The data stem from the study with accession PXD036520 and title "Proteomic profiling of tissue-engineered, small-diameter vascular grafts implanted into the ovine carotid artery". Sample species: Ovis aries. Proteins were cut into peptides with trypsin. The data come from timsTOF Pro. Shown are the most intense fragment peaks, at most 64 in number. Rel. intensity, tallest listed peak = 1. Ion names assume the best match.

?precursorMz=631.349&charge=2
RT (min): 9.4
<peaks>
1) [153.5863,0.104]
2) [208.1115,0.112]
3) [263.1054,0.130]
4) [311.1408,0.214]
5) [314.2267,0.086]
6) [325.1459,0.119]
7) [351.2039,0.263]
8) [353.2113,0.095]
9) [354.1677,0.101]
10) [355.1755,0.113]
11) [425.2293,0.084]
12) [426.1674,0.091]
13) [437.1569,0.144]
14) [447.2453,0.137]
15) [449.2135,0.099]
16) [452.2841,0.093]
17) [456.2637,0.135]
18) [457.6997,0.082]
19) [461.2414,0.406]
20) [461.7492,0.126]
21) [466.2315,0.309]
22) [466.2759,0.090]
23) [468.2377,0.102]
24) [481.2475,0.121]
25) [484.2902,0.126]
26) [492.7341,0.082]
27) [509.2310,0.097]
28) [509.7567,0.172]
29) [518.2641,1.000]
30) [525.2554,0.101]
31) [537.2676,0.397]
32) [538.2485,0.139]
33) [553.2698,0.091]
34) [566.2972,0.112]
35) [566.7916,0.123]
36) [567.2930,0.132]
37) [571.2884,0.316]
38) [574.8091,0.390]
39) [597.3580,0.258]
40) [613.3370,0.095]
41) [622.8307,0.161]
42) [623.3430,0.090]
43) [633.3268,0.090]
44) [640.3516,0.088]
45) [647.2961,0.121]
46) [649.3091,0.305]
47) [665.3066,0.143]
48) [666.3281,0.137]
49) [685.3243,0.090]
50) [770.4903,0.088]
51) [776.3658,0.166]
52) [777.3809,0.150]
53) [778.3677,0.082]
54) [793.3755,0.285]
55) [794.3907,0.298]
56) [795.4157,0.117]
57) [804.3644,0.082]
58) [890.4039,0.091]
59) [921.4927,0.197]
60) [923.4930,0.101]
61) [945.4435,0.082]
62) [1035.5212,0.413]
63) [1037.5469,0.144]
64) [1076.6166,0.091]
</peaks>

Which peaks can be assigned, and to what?
351.20 y3 +FGK; 466.23 y4 +D; 537.27 y5 +A; 793.38 y7 +QQ; 921.49 y8 +K; 461.24 y8^2+; 1035.52 y9 +N; 518.26 y9^2+; 574.81 y10^2+ +L; 776.37 y7-NH3; 509.76 y9-NH3^2+; 566.30 y10-NH3^2+; 452.28 b4-NH3; 447.25 b8-H2O^2+; 622.83 p-NH3^2+; 263.11 internal DF; 484.29 internal LNKQ

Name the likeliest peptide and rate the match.
ILNKQQADFGK (99%)

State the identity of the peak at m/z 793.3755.
m/z 793.3755 is y7: the last 7 residues (QQADFGK), charge 1+.